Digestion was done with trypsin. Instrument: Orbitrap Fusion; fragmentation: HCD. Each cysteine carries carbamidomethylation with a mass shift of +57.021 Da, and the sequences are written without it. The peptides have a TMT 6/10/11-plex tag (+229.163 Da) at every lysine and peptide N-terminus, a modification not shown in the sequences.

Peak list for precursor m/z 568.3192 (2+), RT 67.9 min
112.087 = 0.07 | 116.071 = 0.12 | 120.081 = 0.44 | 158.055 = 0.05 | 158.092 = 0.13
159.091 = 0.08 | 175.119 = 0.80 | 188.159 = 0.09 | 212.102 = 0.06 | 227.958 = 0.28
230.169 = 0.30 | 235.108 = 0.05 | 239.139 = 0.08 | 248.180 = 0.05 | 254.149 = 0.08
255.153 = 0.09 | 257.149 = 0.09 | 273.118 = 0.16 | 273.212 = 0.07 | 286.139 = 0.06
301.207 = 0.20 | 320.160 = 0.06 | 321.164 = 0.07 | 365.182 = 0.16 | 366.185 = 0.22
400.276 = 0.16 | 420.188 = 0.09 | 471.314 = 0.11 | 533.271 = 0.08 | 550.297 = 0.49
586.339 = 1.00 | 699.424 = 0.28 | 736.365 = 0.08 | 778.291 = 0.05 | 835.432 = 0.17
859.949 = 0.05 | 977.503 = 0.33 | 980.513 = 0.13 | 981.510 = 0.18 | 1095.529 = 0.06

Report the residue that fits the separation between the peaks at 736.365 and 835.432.
A residue mass of 99.068, that of valine (V), matches the observed gap of 99.067.

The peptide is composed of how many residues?
It contains 8 residues.

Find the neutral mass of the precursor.
1134.624 Da, where the mass equals 2 times (m/z − 1.00728).

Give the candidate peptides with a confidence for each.
AVADLFDR
Estimated confidence: 0.99

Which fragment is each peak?
175.119 (y1), 550.297 (y4), 736.365 (y6), 835.432 (y7), 301.207 (b1), 400.276 (b2), 471.314 (b3), 586.339 (b4), 699.424 (b5), 158.092 (y1-NH3), 273.118 (y2-NH3), 420.188 (y3-NH3), 533.271 (y4-NH3), 273.212 (a1), 286.139 (internal VAD), 112.087 (imm R-NH3), 120.081 (imm F), 230.169 (tag ion)

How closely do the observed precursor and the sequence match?
+0.2 ppm, based on a calculated m/z of 568.3191.

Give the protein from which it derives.
Short stop, isoform H (shot, A1Z9J3), residues 8414 to 8421.